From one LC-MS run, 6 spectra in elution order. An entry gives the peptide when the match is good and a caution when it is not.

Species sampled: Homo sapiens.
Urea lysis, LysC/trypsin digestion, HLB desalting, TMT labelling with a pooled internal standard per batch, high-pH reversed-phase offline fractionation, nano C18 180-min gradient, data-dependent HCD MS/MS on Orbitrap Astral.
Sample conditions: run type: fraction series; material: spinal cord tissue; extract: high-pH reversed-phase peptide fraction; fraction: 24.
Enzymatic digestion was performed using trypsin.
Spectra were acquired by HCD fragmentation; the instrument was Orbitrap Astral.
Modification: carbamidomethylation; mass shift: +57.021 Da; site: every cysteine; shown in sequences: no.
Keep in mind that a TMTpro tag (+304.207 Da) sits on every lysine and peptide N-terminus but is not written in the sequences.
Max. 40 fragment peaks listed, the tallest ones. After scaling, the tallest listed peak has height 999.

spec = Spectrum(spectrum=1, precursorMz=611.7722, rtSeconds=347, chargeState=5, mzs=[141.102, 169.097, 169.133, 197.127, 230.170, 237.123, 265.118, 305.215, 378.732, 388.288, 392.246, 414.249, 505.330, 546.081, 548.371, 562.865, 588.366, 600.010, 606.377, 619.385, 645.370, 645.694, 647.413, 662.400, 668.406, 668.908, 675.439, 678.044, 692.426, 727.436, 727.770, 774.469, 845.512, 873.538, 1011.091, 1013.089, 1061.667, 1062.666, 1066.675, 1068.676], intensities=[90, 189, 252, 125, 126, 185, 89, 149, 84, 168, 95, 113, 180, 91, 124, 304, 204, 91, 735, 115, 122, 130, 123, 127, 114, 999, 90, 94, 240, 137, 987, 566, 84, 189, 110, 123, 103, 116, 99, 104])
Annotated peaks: y7++ (668.908), y12+++ (727.770), b3+ (606.377), b5+ (774.469), y5++ (562.865), int. VP-CO (169.133), y4+ (692.426), b3-H2O+ (588.366), b6+ (873.538), int. PA (169.097), b2+ (505.330), cleaved tag (305.215), y10+++ (662.400), int. VP (197.127), y9+++ (619.385), b1+ (392.246), int. PA-CO (141.102)
What it could be:
1. SLTPAVPVESKPDKPSGK via the M+1 peak: 0.99
Matched intensity: 68%
Residues whose order the peaks leave open: P4-A5, P7-V8, S10-K11, P12-D13, P15-K18

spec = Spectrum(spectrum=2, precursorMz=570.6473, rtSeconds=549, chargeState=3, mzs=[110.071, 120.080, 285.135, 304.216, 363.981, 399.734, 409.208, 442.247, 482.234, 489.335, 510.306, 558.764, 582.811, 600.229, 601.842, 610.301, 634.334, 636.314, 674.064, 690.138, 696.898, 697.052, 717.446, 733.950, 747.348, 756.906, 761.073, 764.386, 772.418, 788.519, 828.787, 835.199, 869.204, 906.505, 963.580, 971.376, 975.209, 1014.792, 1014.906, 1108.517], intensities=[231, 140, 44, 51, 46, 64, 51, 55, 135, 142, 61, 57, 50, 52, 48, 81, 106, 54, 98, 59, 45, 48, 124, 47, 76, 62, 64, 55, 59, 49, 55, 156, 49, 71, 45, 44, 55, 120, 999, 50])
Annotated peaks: immonium H (110.071), b2+ (489.335), immonium F (120.080), y4+ (482.234), b4+ (717.446), y5+ (610.301), y6+ (747.348), y9+ (1108.517), b6+ (963.580)
What it could be:
1. ALIDVFHQYSGR: 0.99
Mass error: -1.2 ppm
Matched intensity: 26%
Residues whose order the peaks leave open: A1-L2, V5-F6, Y9-R12

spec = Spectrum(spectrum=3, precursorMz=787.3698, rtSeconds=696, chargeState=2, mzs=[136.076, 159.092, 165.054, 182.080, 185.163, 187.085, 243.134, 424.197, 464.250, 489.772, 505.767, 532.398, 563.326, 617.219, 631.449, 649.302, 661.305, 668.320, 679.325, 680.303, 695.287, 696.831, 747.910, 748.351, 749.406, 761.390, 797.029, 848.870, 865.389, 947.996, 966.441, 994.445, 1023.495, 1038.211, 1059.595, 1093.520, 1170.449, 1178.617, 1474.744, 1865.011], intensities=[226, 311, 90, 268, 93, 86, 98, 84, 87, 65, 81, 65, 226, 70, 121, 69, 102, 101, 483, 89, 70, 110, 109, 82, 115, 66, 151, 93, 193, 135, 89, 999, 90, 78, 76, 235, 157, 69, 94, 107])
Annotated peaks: b6+ (994.445), b4+ (679.325), immonium W (159.092), y1+ (182.080), b7+ (1093.520), immonium Y (136.076), b5+ (865.389), b4-H2O+ (661.305), int. IE (243.134)
What it could be:
1. DDGSWEVIEGY: 0.99
Mass error: -1.2 ppm
Matched intensity: 49%
Residues whose order the peaks leave open: D1-S4, I8-G10

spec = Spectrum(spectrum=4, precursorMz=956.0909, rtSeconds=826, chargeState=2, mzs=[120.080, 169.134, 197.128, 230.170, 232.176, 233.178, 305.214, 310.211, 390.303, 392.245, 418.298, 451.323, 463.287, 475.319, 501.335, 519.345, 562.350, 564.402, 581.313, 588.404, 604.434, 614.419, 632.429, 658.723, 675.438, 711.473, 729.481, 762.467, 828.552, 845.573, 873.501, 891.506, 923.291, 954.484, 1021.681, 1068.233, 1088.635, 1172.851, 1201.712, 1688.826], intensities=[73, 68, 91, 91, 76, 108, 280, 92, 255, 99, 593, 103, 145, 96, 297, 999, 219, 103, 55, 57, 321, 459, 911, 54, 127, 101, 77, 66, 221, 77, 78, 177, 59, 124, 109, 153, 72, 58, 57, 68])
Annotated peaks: cleaved tag (305.214), b3+ (562.350), b6+ (891.506), b2+ (463.287), b4+ (675.438), y2+ (564.402), y1+ (451.323), y3+ (711.473), b1+ (392.245), b6-H2O+ (873.501), immonium F (120.080), b5+ (762.467)
What it could be:
1. SAVLSEPVLFLK: 0.99
Mass error: -3.4 ppm
Matched intensity: 22%
Residues whose order the peaks leave open: P7-L9

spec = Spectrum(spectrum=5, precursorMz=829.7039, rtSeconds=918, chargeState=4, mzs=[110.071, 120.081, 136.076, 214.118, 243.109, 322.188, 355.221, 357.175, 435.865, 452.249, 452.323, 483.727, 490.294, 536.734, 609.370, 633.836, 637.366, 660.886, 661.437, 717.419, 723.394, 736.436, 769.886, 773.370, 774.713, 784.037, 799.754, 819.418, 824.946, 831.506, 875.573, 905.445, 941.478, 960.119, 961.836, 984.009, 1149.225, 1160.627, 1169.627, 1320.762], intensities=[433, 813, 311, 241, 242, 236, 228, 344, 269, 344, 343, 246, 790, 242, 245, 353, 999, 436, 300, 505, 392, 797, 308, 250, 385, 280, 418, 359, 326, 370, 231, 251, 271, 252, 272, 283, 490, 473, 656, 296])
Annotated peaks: b3+ (637.366), immonium F (120.081), b4+ (736.436), b2+ (490.294), immonium H (110.071), precursor-NH3++++ (824.946), immonium Y (136.076), y5+ (661.437), b15++ (941.478), a3+ (609.370), y2+ (322.188), y7+ (875.573)
What it could be:
1. NAFVNQPTADLHPN[+0.9840]GLPPSYTIILLFR via the M+2 peak: 0.55
2. NAFVN[+0.9840]QPTADLHPNGLPPSYTIILLFR via the M+2 peak: 0.05
3. anything else: 0.40

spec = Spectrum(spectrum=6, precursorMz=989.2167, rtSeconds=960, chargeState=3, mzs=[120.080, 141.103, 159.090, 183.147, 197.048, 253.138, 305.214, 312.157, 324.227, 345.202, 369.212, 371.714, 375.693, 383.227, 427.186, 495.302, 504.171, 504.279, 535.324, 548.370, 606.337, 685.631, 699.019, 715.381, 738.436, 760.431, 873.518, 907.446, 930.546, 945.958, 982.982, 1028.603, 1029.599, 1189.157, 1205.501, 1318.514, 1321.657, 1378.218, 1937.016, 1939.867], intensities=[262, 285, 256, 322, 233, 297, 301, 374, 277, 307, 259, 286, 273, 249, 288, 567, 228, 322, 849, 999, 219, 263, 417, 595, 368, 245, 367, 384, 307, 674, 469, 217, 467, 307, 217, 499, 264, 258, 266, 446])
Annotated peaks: y2+ (548.370), b2+ (535.324), b8+ (1029.599), b6+ (873.518), b7+ (930.546), cleaved tag (305.214), immonium F (120.080), y4-NH3++ (383.227), b5+ (760.431)
What it could be:
1. MVPGALGVPADLAPVDVEFSFPK via the M+1 peak: 0.85
2. anything else: 0.15
Matched intensity: 28%
Residues whose order the peaks leave open: M1-V2, P3-A5, P9-F21, P22-K23